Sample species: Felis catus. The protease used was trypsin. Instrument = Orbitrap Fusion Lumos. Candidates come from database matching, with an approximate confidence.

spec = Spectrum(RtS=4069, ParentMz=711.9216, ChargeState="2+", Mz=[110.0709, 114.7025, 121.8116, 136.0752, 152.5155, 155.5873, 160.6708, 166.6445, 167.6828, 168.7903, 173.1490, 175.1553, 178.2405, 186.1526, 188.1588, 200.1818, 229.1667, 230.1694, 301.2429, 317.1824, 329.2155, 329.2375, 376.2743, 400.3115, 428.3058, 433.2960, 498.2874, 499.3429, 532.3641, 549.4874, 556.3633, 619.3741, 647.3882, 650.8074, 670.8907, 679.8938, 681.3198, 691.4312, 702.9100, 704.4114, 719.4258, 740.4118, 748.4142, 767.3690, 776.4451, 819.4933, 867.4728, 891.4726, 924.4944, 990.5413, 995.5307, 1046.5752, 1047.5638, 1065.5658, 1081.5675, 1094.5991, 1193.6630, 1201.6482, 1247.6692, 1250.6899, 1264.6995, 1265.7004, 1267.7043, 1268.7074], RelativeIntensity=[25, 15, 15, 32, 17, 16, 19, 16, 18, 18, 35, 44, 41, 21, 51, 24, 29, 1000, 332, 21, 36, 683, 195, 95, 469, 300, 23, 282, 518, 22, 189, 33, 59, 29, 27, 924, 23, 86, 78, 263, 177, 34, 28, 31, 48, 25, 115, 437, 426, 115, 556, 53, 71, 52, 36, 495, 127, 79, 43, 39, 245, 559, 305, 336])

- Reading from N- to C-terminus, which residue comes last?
  The residue is lysine (K).

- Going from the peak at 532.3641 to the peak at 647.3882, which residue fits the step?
  Subtraction gives 115.0241, which matches the residue mass of aspartate (D) (115.0269).

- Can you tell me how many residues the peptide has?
  10 residues long.

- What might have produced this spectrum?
  [TMT6plex]-VVAGYGDVGK[TMT6plex], secure, 99%

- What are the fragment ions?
  immonium Y (136.08), intact tag (230.17), a1 (301.24), b1 (329.24), y1 (376.27), a2 (400.31), b2 (428.31), y2 (433.30), b3 (499.34), y3 (532.36), b4 (556.36), y4 (647.39), a5 (691.43), parent-H2O(2+) (702.91), y5 (704.41), b5 (719.43), b6 (776.45), y6 (867.47), b7 (891.47), y7 (924.49), b8 (990.54), y8 (995.53), b9 (1047.56), y9 (1094.60)

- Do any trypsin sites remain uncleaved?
  Count: 0.

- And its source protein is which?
  S-adenosyl-L-homocysteine hydrolase NAD binding domain-containing protein (AHCY, A0ABI7Z0G6), residues 225 to 234.

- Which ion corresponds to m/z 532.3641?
  The ion at m/z 532.3641 is y3, corresponding to the last 3 residues (VGK), charge 1+.